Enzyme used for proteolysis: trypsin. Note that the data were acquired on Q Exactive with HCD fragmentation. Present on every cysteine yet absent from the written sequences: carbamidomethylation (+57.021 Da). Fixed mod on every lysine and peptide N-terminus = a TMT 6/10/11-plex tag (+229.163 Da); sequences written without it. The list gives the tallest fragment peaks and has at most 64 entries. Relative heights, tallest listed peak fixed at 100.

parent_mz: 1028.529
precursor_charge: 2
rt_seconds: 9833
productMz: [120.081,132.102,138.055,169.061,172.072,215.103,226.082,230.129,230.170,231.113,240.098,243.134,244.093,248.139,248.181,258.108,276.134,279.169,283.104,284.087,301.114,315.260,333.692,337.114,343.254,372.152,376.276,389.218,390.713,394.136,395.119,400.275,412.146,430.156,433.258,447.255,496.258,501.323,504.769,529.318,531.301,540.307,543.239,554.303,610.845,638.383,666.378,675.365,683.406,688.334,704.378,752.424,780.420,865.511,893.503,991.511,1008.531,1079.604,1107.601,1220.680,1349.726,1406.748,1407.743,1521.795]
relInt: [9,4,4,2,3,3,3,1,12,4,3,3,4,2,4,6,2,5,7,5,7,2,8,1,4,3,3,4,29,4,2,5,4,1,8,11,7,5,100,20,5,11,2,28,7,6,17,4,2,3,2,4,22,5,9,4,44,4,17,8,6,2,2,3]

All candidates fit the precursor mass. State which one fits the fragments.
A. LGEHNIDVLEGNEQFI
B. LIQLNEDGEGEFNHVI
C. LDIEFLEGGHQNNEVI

Choice A, LGEHNIDVLEGNEQFI. Matched ions (b and y): 16 for A, 2 for B and 2 for C.

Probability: 99%
Marked peaks: 120.08 [imm(F)], 132.10 [y1+], 172.07 [internal GN], 215.10 [internal DV], 226.08 [internal NE-H2O], 230.17 [whole tag], 240.10 [internal EQ-H2O], 243.13 [internal LE], 244.09 [internal NE], 248.14 [internal QF-CO], 258.11 [internal EQ], 276.13 [internal QF], 279.17 [y2+], 283.10 [internal EGN-H2O], 301.11 [internal EGN], 315.26 [a1+], 343.25 [b1+], 372.15 [internal NEQ], 389.22 [y3-H2O+], 400.28 [b2+], 430.16 [internal EGNE], 501.32 [a3+], 529.32 [b3+], 554.30 [b8++], 610.85 [b9++], 638.38 [a4+], 666.38 [b4+], 675.37 [b10++], 752.42 [a5+], 780.42 [b5+], 865.51 [a6+], 893.50 [b6+], 991.51 [b7-NH3+], 1008.53 [b7+], 1079.60 [a8+], 1107.60 [b8+], 1220.68 [b9+], 1349.73 [b10+], 1406.75 [b11+], 1407.74 [b11+ M+1]